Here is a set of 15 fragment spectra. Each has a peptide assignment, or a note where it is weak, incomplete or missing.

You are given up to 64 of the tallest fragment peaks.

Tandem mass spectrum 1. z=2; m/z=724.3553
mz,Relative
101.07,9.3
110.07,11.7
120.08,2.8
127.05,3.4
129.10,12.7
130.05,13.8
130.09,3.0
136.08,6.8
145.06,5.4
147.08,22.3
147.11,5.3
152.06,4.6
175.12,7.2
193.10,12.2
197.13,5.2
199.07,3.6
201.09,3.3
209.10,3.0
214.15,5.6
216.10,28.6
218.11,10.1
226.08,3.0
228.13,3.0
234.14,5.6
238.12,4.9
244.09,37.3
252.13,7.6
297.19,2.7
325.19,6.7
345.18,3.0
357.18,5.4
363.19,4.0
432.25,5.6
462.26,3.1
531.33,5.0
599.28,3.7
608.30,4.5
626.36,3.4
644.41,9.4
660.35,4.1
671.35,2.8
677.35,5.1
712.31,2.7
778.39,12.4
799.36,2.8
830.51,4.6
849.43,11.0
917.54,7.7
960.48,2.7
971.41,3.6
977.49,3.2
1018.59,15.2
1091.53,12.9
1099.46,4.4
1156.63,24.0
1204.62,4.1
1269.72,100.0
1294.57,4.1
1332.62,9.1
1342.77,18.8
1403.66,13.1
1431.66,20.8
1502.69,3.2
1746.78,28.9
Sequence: [+57.0215]-DALNQATSQVESK, medium, 65%; D[+57.0215]ALNQATSQVESK, very low, 5%
Same sequence; the site is what is uncertain.
Neutral mass: 1446.696 Da
Ion assignments (top candidate): y(1) +K = 147.11; y(2) +S = 234.14; y(3) +E = 363.19; y(4) +V = 462.26; y(6) +SQ = 677.35; y(7) +T = 778.39; y(8) +A = 849.43; y(9) +Q = 977.49; y(10) +N = 1091.53; y(11) +L = 1204.62; b(2) +[+57.0215]-DA = 244.09; b(3) +L = 357.18; b(5) +NQ = 599.28; y(1)-H2O = 129.10; y(1)-NH3 = 130.09; y(3)-H2O = 345.18; b(2)-H2O = 226.08; a(1) = 145.06; a(2) = 216.10; imm. Q = 101.07

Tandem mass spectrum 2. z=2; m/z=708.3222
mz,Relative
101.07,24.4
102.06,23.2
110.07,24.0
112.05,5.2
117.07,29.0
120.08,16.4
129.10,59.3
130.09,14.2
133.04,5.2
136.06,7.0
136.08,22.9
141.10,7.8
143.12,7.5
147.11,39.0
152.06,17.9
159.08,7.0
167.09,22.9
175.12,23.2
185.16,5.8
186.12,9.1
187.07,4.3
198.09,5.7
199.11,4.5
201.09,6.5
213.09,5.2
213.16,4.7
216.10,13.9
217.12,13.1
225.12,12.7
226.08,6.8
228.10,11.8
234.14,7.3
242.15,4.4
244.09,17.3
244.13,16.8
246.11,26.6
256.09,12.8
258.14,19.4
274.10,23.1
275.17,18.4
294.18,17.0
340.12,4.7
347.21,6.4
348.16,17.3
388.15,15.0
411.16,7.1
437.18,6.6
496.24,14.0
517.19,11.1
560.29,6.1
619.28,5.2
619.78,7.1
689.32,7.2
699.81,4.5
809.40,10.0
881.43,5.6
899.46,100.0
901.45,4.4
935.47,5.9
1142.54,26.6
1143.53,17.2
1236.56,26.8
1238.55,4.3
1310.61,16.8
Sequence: [+57.0215]-SENEPIENEAAR, low, 60%; SE[+57.0215]NEPIENEAAR, very low, 10%
Same sequence; the site is what is uncertain.
Neutral mass: 1414.630 Da
Ion assignments (top candidate): y(1) +R = 175.12; y(5) = 560.29; y(6) +E = 689.32; y(8) +PI = 899.46; y(10) +NE = 1142.54; b(2) +[+57.0215]-SE = 274.10; b(3) +N = 388.15; b(4) +E = 517.19; b(2)-H2O = 256.09; a(1) = 117.07; a(2) = 246.11; precursor-NH3++ = 699.81; imm. E = 102.06

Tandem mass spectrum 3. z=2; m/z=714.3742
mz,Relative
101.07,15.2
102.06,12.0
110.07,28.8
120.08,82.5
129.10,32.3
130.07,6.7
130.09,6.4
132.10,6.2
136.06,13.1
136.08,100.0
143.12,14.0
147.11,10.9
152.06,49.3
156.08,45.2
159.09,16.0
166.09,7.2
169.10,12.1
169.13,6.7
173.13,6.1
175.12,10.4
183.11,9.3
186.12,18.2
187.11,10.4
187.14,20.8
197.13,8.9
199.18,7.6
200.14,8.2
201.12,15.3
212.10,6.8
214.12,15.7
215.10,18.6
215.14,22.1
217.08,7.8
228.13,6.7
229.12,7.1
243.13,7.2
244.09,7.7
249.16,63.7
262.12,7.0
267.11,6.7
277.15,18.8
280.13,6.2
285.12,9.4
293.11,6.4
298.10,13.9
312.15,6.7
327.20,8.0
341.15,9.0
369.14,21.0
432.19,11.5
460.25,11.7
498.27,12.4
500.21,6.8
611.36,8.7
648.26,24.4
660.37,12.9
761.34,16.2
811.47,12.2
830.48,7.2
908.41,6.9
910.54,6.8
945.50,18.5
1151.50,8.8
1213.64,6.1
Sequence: VDSSEVTVIGFFK, fairly high, 90%
Elemental formula: C66H102N14O21 | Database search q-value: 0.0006 | Neutral mass: 1426.734 Da | Termini: one end was not made by the enzyme
Ion assignments: y(1) +K = 147.11; y(4) +GFF = 498.27; y(5) +I = 611.36; y(7) +TV = 811.47; y(8) +V = 910.54; y(11) +SSE = 1213.64; b(2) +VD = 215.10; y(1)-H2O = 129.10; y(1)-NH3 = 130.09; y(2)-NH3 = 277.15; b(5)-H2O = 500.21; a(2) = 187.11; imm. E = 102.06; imm. F = 120.08

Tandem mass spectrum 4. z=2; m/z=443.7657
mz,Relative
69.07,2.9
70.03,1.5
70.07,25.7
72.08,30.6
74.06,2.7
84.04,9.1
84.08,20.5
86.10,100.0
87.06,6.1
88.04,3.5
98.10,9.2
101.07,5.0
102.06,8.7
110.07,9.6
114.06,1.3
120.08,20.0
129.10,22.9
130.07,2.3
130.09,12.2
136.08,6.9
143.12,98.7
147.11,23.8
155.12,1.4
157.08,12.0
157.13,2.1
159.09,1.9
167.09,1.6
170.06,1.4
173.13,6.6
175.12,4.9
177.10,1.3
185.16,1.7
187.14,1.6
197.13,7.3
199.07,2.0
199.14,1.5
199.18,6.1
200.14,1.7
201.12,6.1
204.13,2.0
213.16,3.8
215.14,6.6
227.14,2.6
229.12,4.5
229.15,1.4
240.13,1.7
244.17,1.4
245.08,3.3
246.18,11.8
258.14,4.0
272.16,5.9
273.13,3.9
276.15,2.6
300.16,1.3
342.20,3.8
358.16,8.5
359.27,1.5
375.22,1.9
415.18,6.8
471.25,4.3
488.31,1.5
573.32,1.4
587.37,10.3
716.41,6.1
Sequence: [+57.0215]-LEDLIVK, low, 50%
Neutral mass: 885.517 Da
Ion assignments: y(1) +K = 147.11; y(2) +V = 246.18; y(3) +I = 359.27; y(5) +DL = 587.37; y(6) +E = 716.41; b(2) +[+57.0215]-LE = 300.16; b(3) +D = 415.18; y(1)-H2O = 129.10; y(1)-NH3 = 130.09; y(2)-NH3 = 229.15; a(1) = 143.12; a(2) = 272.16; internal IV-CO = 185.16; internal DL-CO = 201.12; internal IV = 213.16; internal DL = 229.12; internal ED = 245.08; internal DLI = 342.20; internal EDL = 358.16; internal EDLI = 471.25; imm. V = 72.08; imm. E-H2O = 84.04; imm. K-NH3 = 84.08; imm. L/I = 86.10; imm. D = 88.04; imm. E = 102.06

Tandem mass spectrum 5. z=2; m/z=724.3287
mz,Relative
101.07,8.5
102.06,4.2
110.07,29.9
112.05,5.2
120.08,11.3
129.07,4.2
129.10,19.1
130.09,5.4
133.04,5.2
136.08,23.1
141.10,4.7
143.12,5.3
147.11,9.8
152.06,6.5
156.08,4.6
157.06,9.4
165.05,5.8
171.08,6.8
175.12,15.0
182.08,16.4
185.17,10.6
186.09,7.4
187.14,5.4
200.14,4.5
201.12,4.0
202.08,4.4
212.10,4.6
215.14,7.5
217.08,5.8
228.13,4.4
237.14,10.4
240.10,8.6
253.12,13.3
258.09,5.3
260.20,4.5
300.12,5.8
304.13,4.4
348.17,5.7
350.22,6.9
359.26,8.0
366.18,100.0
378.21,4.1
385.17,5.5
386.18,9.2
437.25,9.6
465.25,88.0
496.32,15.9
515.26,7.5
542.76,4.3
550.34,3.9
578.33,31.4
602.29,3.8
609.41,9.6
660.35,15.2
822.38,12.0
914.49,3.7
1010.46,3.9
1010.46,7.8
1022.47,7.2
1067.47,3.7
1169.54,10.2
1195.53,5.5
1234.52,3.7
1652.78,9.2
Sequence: ITYHPDGPEGQAY, fairly high, 85%
Elemental formula: C65H90N16O22 | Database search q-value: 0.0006 | Neutral mass: 1446.643 Da | Termini: one end was not made by the enzyme
Ion assignments: y(1) +Y = 182.08; y(2) +A = 253.12; b(2) +IT = 215.14; b(4) +YH = 515.26; b(9) = 1010.46; b(10) +G = 1067.47; b(11) +Q = 1195.53; a(2) = 187.14; imm. Q = 101.07; imm. E = 102.06; imm. H = 110.07; imm. Y = 136.08

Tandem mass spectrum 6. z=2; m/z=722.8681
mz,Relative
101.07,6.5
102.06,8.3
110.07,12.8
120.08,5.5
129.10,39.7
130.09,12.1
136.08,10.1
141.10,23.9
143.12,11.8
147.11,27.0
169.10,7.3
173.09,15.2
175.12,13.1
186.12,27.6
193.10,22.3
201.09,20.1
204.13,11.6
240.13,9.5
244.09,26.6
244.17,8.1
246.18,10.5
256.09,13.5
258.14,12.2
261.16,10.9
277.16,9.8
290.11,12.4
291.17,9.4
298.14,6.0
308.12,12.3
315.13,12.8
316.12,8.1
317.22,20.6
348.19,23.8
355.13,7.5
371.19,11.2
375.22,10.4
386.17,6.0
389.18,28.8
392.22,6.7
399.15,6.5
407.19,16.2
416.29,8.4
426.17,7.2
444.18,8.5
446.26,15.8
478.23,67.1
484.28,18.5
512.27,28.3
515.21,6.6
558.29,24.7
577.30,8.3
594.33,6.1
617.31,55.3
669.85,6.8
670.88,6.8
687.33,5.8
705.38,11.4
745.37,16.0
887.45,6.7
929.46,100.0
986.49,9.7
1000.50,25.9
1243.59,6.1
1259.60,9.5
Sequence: K[+57.0215]SSVEGLEPAENK, very low, 25%; [+57.0215]-KSSVEGLEPAENK, very low, 15%
Same sequence; the site is what is uncertain.
Neutral mass: 1443.722 Da
Ion assignments (top candidate): y(1) +K = 147.11; y(2) +N = 261.16; y(5) +PAE = 558.29; y(6) +E = 687.33; y(9) +EGL = 986.49; y(12) +SSV = 1259.60; b(8) = 887.45; y(1)-H2O = 129.10; y(1)-NH3 = 130.09; b(7)-NH3++ = 371.19; imm. E = 102.06

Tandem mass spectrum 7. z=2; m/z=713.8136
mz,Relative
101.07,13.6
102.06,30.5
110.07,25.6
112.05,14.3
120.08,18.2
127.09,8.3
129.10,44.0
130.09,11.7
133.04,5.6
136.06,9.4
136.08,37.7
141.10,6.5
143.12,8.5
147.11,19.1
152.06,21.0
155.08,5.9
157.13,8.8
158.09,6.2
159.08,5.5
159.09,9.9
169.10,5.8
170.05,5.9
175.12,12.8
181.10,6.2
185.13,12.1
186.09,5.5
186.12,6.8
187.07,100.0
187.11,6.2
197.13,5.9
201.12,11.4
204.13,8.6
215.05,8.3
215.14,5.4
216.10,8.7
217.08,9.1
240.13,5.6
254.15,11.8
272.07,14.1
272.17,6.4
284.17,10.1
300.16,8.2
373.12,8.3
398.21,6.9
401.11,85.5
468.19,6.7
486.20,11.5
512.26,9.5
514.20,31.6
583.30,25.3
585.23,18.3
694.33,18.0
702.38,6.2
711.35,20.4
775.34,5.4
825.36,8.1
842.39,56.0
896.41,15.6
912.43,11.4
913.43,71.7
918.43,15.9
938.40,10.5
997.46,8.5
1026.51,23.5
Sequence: C[+39.9949]AGEIAMQANNHK, medium, 75%
Neutral mass: 1425.613 Da
Ion assignments: y(1) +K = 147.11; y(2) +H = 284.17; y(3) +N = 398.21; y(4) +N = 512.26; y(5) +A = 583.30; y(6) +Q = 711.35; y(7) +M = 842.39; y(8) +A = 913.43; y(9) +I = 1026.51; b(2) +C[+39.9949]A = 215.05; b(3) +G = 272.07; b(4) +E = 401.11; b(5) +I = 514.20; b(6) +A = 585.23; y(1)-H2O = 129.10; y(1)-NH3 = 130.09; y(6)-NH3 = 694.33; y(7)-NH3 = 825.36; y(8)-NH3 = 896.41; a(4) = 373.12; a(5) = 486.20; internal IA-CO = 157.13; internal AN-CO = 158.09; internal GE-CO = 159.08; internal IA = 185.13; internal AN = 186.09; internal GE = 187.07; internal GEI = 300.16; imm. Q = 101.07; imm. E = 102.06; imm. H = 110.07

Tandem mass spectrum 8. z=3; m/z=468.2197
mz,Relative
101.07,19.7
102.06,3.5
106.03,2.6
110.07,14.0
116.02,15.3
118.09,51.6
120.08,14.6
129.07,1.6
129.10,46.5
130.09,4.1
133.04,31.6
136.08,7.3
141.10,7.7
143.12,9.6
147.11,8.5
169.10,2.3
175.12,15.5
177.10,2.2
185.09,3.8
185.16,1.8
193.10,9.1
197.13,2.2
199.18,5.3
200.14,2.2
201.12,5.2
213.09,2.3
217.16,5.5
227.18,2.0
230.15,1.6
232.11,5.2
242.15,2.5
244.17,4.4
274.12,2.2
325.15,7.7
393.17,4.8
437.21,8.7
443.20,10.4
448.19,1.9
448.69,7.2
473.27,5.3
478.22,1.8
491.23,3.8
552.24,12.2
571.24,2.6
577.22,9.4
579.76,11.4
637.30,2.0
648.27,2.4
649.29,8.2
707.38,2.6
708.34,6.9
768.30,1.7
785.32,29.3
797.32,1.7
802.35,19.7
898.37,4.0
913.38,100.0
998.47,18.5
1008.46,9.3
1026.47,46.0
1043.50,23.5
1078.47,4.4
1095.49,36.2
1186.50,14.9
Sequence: KTC[+57.0215]EEHQLC[+57.0215]VV, high, 99%
Elemental formula: C57H95N17O20S2 | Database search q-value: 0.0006 | Neutral mass: 1401.637 Da | Termini: one end was not made by the enzyme
Ion assignments: y(1) +V = 118.09; y(2) +V = 217.16; b(2) +KT = 230.15; b(5) +C[+57.0215]EE = 648.27; b(6) +H = 785.32; b(6)++ = 393.17; b(7) +Q = 913.38; b(8) +L = 1026.47; b(9) +C[+57.0215] = 1186.50; b(6)-NH3 = 768.30; b(7)-H2O++ = 448.19; b(7)-NH3++ = 448.69; b(8)-H2O = 1008.46; a(8) = 998.47; imm. Q = 101.07; imm. E = 102.06; imm. H = 110.07; imm. C(cam) = 133.04

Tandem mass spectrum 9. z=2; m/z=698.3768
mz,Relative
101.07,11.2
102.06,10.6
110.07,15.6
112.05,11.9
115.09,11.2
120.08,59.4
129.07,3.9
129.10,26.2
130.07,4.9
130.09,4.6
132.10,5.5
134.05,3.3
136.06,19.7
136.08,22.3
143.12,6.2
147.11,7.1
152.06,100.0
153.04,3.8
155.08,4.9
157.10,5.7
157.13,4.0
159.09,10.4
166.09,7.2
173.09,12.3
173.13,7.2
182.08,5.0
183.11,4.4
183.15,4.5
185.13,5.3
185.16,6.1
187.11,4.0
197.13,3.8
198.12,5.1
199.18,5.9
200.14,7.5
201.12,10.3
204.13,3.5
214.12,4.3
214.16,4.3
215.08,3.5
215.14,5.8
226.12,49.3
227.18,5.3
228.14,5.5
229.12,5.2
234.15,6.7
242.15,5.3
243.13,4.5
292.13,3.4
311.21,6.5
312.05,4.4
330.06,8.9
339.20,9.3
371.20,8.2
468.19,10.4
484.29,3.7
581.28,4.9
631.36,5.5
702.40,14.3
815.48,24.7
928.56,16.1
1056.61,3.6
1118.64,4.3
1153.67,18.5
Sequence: unidentified
Neutral mass: 1394.739 Da

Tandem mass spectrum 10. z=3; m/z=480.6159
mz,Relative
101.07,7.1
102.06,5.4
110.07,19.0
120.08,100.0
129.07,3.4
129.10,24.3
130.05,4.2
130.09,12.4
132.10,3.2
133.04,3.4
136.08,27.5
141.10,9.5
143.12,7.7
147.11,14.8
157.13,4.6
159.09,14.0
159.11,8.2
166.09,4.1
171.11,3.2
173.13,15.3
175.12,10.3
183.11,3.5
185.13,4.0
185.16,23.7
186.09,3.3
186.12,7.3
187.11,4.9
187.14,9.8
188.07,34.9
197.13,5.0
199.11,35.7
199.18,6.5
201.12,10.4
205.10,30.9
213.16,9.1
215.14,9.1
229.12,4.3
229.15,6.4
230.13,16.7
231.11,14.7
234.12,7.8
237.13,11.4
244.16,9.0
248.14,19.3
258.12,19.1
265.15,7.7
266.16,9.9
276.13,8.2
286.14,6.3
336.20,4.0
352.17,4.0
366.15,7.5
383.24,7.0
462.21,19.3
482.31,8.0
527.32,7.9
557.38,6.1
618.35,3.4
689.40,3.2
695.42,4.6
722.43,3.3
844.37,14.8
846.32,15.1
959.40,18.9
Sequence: [+57.0215]-KLDLFANVVHVK, very low, 30%; K[+57.0215]LDLFANVVHVK, very low, 5%
Same sequence; the site is what is uncertain.
Neutral mass: 1438.826 Da
Ion assignments (top candidate): y(1) +K = 147.11; y(3) +HV = 383.24; y(4) +V = 482.31; y(6) +NV = 695.42; b(1) +[+57.0215]-K = 186.12; b(4) +LDL = 527.32; y(1)-H2O = 129.10; y(1)-NH3 = 130.09; y(2)-NH3 = 229.15; b(2)-H2O++ = 141.10; b(3)-NH3++ = 199.11; internal VVH = 336.20; imm. H = 110.07; imm. F = 120.08

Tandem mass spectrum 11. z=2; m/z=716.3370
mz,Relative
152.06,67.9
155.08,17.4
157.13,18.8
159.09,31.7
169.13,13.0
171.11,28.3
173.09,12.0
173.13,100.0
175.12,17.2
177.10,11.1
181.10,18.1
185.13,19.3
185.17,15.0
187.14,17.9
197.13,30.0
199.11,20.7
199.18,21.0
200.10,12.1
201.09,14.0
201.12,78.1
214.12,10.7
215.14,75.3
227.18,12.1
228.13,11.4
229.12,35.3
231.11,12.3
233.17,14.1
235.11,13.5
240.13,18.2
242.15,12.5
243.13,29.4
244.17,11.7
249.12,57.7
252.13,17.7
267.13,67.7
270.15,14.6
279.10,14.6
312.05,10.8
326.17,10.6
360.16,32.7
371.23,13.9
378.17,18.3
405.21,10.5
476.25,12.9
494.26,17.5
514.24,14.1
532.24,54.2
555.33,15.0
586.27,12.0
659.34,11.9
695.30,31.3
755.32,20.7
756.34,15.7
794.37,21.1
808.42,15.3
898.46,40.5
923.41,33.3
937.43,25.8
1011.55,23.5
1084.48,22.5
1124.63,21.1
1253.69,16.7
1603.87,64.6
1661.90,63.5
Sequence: ELPTAFDYVEFT, medium, 80%
Neutral mass: 1430.659 Da
Ion assignments: y(2) +FT = 267.13; b(2) +EL = 243.13; b(6) = 659.34; b(8) +DY = 937.43; y(2)-H2O = 249.12; y(3)-H2O = 378.17; y(6)-H2O = 755.32; b(5)-H2O = 494.26; b(7)-H2O = 756.34; a(2) = 215.14; internal PTA-H2O = 252.13; internal PTA = 270.15; internal PTAFD = 532.24; internal PTAFDY = 695.30

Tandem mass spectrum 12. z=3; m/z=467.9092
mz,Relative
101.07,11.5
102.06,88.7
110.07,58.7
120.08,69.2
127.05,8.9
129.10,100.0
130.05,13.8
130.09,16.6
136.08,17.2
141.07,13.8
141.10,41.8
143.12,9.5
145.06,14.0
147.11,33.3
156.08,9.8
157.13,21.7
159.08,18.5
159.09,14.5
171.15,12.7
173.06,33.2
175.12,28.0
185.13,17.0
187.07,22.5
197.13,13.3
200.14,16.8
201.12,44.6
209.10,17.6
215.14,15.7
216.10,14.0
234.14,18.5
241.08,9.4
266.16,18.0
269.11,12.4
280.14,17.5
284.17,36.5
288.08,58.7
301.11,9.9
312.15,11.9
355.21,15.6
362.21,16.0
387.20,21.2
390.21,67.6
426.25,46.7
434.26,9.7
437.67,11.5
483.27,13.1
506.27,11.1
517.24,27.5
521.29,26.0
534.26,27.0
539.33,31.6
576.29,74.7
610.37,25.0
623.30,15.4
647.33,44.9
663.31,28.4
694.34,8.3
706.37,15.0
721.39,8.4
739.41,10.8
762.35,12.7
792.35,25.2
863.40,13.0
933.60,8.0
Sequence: no confident match
Neutral mass: 1400.706 Da

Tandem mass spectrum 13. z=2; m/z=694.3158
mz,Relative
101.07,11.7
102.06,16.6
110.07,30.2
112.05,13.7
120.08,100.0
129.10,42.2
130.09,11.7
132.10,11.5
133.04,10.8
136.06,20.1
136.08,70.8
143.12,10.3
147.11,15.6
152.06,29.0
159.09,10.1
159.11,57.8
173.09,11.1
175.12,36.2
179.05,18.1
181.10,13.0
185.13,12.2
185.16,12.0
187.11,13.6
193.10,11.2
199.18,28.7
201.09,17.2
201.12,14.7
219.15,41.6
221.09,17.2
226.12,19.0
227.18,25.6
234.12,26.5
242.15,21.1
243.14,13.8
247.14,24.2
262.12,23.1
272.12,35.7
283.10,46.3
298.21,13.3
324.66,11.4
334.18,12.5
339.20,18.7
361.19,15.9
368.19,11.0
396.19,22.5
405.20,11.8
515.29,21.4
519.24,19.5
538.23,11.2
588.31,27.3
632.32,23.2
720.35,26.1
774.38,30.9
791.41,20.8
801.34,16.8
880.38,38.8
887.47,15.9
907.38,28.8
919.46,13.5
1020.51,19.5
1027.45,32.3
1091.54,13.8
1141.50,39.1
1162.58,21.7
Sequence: VFNFC[+57.0215]SQ[+0.9840]ETVR, fairly high, 90%
Elemental formula: C60H90N16O20S | Neutral mass: 1386.617 Da
Ion assignments: y(1) +R = 175.12; y(6) = 720.35; y(7) +C[+57.0215] = 880.38; y(8) +F = 1027.45; y(9) +N = 1141.50; b(2) +VF = 247.14; b(3) +N = 361.19; a(2) = 219.15; imm. E = 102.06; imm. F = 120.08; imm. C(cam) = 133.04

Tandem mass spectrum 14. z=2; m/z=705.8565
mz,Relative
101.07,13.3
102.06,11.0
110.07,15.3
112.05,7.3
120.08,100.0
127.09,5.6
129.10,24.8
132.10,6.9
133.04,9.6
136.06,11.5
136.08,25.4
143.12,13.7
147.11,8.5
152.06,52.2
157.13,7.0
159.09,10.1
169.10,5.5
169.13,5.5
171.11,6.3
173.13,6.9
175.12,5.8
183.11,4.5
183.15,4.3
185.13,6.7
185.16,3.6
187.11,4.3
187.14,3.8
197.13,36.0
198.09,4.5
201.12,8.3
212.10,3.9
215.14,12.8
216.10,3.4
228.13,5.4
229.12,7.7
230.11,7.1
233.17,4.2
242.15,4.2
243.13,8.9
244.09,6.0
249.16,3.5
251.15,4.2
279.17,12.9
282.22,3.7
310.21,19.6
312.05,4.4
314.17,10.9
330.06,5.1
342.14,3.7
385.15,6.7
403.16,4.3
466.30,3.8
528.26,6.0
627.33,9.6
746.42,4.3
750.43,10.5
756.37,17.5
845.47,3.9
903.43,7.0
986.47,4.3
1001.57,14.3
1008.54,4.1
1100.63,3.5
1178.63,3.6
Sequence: HLNYVEFTQFL, fairly high, 85%
Elemental formula: C68H95N15O18 | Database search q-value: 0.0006 | Neutral mass: 1409.698 Da | Termini: one end was not made by the enzyme
Ion assignments: y(1) +L = 132.10; y(2) +F = 279.17; b(2) +HL = 251.15; b(4) +NY = 528.26; b(5) +V = 627.33; b(5)++ = 314.17; b(6) +E = 756.37; b(7) +F = 903.43; b(8)-H2O = 986.47; imm. Q = 101.07; imm. E = 102.06; imm. H = 110.07; imm. F = 120.08; imm. Y = 136.08

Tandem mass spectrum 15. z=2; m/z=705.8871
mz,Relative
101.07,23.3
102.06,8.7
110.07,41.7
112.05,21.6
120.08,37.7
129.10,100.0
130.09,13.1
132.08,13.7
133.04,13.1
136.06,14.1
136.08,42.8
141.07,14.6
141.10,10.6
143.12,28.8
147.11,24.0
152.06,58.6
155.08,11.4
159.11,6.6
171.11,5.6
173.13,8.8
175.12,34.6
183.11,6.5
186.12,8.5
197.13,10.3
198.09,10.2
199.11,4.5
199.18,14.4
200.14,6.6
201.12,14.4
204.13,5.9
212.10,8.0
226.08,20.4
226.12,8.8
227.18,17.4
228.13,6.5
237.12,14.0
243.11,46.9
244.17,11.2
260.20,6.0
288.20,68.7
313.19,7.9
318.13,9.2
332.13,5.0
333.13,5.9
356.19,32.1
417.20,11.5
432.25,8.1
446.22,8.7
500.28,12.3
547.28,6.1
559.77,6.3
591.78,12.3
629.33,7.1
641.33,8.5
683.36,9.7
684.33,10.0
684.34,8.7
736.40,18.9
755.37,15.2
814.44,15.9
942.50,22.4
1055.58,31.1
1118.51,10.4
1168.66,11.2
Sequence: NQLLQK[+57.0215]EPDLR, medium, 70%
Neutral mass: 1409.760 Da
Ion assignments: y(1) +R = 175.12; y(2) +L = 288.20; y(4) +PD = 500.28; y(5) +E = 629.33; y(6) +K[+57.0215] = 814.44; y(7) +Q = 942.50; y(8) +L = 1055.58; b(2) +NQ = 243.11; b(3) +L = 356.19; b(2)-NH3 = 226.08; imm. Q = 101.07; imm. E = 102.06

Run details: The biological source of the sample is Mus musculus. The study asks how deficiency of insulin-degrading enzyme (IDE) affects protein homeostasis and the unfolded protein response in pancreatic beta cells. Islets from three IDE knockout and three wild-type non-obese diabetic (NOD) mice were compared by label-free proteomics, each sample injected three times. The digest was prepared with trypsin. The instrument in this experiment was timsTOF. Fragment peaks have been charge-reduced to 1+ wherever their charge could be determined.